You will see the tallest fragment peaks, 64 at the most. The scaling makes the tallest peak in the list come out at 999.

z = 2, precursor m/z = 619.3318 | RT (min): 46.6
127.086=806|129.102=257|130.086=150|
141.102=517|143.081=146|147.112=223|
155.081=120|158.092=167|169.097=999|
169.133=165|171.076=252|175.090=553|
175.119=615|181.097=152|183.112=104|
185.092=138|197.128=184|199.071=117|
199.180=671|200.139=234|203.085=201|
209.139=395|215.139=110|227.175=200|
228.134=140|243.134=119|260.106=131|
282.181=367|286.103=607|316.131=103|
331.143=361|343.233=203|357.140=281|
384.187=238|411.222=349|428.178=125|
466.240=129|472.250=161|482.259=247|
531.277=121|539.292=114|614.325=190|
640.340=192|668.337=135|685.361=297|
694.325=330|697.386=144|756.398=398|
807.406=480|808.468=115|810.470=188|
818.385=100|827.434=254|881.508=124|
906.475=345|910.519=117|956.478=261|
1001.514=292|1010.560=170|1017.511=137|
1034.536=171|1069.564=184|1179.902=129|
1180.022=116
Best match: (+26)-AALEAAAAAAPER
Estimated probability: 0.90
Calculated monoisotopic mass: 1236.6462 Da
Explained intensity: 33%
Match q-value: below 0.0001
Source protein: E3 ubiquitin-protein ligase ZNF598 (ZNF598, Q86UK7)
Location: 12-24
Species: Homo sapiens
Precursor neutral mass: 1236.649 Da
Stretches of unproven order: A1-A2, A10-E12
Ions assigned:
ion	m/z
y1+	175.119
y4+	472.250
y6+	614.325
y7+	685.361
y8+	756.398
y9+	827.434
y10+	956.478
y11+	1069.564
b2+	169.097
b3+	282.181
b4+	411.222
b5+	482.259
y1-NH3+	158.092
y3-NH3+	384.187
y7-NH3+	668.337
a2+	141.102

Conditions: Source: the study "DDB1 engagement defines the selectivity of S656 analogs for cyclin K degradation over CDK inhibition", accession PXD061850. The biological material was derived from Homo sapiens. Sample conditions: strain: OCI-AML5; material: cells. The enzyme used for digestion was trypsin. The measurements used Q Exactive HF as the mass spectrometer and HCD for fragmentation.